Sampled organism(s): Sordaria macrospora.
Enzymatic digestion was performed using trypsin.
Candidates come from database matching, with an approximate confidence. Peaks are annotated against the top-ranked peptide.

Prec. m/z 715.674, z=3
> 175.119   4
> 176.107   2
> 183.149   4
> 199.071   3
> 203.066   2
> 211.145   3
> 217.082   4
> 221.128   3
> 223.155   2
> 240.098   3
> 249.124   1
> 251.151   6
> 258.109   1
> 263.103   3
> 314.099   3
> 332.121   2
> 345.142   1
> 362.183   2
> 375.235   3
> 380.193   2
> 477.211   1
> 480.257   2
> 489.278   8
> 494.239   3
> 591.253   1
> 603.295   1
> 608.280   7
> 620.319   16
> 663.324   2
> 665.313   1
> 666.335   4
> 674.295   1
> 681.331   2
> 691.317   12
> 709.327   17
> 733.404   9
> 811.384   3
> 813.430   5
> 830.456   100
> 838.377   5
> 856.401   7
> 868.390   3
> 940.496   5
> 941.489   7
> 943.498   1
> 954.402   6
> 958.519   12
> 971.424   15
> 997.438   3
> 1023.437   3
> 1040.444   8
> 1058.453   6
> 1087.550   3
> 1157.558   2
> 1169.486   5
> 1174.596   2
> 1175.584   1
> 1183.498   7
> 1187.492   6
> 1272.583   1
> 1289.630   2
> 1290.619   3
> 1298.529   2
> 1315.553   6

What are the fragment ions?
y1 175.119, int PL-CO 183.149, int SE-H2O 199.071, int DS 203.066, int PL 211.145, int SE 217.082, int TF-CO 221.128, a2 223.155, int EQ-H2O 240.098, int TF 249.124, b2 251.151, int EQ 258.109, int FD 263.103, int SEQ 345.142, b3-H2O 362.183, y3 375.235, b3 380.193, b4-NH3 477.211, y4 489.278, b4 494.239, b5-NH3 591.253, y5-NH3 603.295, b5 608.280, y5 620.319, a6 681.331, b6-H2O 691.317, b6 709.327, y6 733.404, y7-NH3 813.430, y7 830.456, b7-H2O 838.377, b7 856.401, y8-H2O 940.496, y8-NH3 941.489, b8-NH3 954.402, y8 958.519, b8 971.424, b9-H2O 1040.444, b9 1058.453, y9 1087.550, y10-NH3 1157.558, b10-H2O 1169.486, y10 1174.596, b10 1187.492, y11-NH3 1272.583, y11 1289.630, b11-NH3 1298.529, b11 1315.553

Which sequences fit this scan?
HLENNTFDSEQPLMNSIR
Certainty: 99%
Next best: none close

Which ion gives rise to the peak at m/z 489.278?
That peak, m/z 489.278, is y4: the last 4 residues (NSIR), charge 1+.